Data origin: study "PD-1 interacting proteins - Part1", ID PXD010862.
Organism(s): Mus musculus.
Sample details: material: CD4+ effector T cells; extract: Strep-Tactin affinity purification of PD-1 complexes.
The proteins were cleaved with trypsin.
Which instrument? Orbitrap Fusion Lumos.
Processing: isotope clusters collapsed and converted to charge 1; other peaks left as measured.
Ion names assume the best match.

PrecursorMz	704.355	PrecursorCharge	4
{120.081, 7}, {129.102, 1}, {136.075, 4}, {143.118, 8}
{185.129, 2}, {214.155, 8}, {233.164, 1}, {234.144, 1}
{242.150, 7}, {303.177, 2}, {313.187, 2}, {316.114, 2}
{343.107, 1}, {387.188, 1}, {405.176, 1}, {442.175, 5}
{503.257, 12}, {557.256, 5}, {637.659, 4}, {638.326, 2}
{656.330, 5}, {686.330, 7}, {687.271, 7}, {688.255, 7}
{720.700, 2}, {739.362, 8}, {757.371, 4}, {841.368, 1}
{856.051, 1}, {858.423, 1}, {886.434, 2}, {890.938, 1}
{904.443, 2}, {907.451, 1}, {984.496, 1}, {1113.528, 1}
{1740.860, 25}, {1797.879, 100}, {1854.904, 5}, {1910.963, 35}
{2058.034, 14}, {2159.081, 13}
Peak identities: y2 = 234.144, y8 = 907.451, y16 = 1740.860, y17 = 1797.879, y18 = 1910.963, y18³⁺ = 637.659, y19 = 2058.034, y20 = 2159.081, y24³⁺ = 858.423, b2 = 242.150, b3 = 313.187, b5 = 557.256, b6 = 656.330, b7 = 757.371, b8 = 904.443, y1-H2O = 129.102, y17-NH3²⁺ = 890.938, b7-H2O = 739.362, b8-H2O = 886.434, a1 = 143.118, a2 = 214.155, internal AI = 185.129, internal AED = 316.114, Imm-F = 120.081
Assignment: [Carbamidomethyl]-LAAEDVTFIGPDTHAIQAMGDKIESK
Match confidence: 0.40